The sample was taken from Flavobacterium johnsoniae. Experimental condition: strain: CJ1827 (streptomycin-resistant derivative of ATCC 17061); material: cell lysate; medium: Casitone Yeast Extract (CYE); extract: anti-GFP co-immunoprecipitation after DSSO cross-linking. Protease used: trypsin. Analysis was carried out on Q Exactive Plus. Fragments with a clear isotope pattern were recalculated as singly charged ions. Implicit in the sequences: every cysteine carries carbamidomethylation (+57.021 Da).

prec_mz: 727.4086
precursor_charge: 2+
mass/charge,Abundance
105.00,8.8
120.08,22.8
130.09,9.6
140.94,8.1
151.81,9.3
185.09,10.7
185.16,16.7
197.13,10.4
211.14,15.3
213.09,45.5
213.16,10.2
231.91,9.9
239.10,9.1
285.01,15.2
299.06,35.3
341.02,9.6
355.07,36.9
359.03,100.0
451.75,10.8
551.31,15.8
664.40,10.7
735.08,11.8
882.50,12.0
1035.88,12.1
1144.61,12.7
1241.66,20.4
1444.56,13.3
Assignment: VLPDFFALYQIK
Confidence in the match: 0.90
Precursor error: +0.7 ppm | Share of listed intensity explained: 23% | Bonds covered: 4 of 11 | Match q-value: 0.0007 | Precursor neutral mass: 1452.803 Da
Annotated peaks: 120.08 -> imm(F); 1241.66 -> y10; 185.16 -> a2; 1144.61 -> y9; 882.50 -> y7; 664.40 -> y5; 213.16 -> b2; 130.09 -> y1-NH3